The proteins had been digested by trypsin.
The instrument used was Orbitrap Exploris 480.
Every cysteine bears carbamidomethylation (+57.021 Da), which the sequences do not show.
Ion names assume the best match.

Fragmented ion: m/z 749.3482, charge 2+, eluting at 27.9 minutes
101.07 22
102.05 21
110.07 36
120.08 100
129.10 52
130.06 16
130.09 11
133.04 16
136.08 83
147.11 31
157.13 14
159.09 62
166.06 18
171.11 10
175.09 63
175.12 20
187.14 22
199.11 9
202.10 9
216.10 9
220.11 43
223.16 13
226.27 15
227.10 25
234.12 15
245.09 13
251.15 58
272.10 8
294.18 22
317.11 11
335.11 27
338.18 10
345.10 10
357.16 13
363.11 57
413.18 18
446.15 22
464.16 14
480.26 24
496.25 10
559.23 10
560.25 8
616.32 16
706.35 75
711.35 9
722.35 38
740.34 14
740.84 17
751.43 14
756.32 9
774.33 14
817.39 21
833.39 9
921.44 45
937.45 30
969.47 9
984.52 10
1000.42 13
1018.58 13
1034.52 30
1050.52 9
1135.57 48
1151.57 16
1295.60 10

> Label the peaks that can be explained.
147.11: y1
294.18: y2
480.26: y3
706.35: y5
921.44: y7
1034.52: y8
1135.57: y9
1295.60: y10
363.11: b2
464.16: b3
129.10: y1-H2O
130.09: y1-NH3
817.39: y6-NH3
345.10: b2-H2O
446.15: b3-H2O
559.23: b4-H2O
1000.42: b8-H2O
175.09: a1
335.11: a2
740.34: p-H2O++
199.11: internal PE-CO
216.10: internal SQ
227.10: internal PE
413.18: internal PEW
560.25: internal PEWF
101.07: Q immonium
102.05: E immonium
120.08: F immonium
133.04: C(cam) immonium
159.09: W immonium
740.84: p-H2O++ M+1

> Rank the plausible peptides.
W(+15.99)CTISQPEWFK
Estimated probability: 90%

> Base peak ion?
Identity of m/z 120.08: F immonium - the immonium ion of phenylalanine.

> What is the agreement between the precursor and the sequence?
Calculated m/z: 749.3452; error: +4.0 ppm.

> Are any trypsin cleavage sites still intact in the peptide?
No missed sites.

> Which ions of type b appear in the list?
b2 and b3.